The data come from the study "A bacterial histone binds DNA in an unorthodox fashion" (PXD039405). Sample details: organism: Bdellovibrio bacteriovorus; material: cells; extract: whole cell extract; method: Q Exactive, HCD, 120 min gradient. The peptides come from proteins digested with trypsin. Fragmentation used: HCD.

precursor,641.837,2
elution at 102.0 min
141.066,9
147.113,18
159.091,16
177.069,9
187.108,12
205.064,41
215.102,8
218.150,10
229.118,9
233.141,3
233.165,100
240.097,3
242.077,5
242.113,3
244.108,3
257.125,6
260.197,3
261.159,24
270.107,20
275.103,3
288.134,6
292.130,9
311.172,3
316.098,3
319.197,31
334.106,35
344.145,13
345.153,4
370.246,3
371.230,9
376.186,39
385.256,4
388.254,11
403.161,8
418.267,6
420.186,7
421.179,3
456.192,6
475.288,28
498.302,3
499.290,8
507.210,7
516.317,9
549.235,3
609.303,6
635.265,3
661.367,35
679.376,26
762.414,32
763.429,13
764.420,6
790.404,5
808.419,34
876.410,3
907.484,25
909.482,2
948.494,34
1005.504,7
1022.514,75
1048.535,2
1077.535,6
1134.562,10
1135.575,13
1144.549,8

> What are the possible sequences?
#1 FLDVEYQQLK, very high, 99%

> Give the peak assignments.
147.11 (y1), 187.11 (DV-CO internal), 215.10 (DV internal), 229.12 (LD internal), 233.17 (a2), 257.13 (QQ internal), 260.20 (y2), 261.16 (b2), 292.13 (YQ internal), 344.15 (DVE internal), 370.25 (y3-H2O), 371.23 (y3-NH3), 376.19 (b3), 388.25 (y3), 420.19 (YQQ internal), 498.30 (y4-H2O), 499.29 (y4-NH3), 507.21 (DVEY internal), 516.32 (y4), 679.38 (y5), 790.40 (y6-H2O), 808.42 (y6), 907.48 (y7), 1022.51 (y8)
Another precursor seems to contribute: M(ox)GEWTWGVTAK [z=2] - 205.06 (b2), 218.15 (y2), 319.20 (y3), 334.11 (b3), 418.27 (y4), 475.29 (y5), 661.37 (y6), 762.41 (y7), 948.49 (y8), 1077.54 (y9), 1134.56 (y10)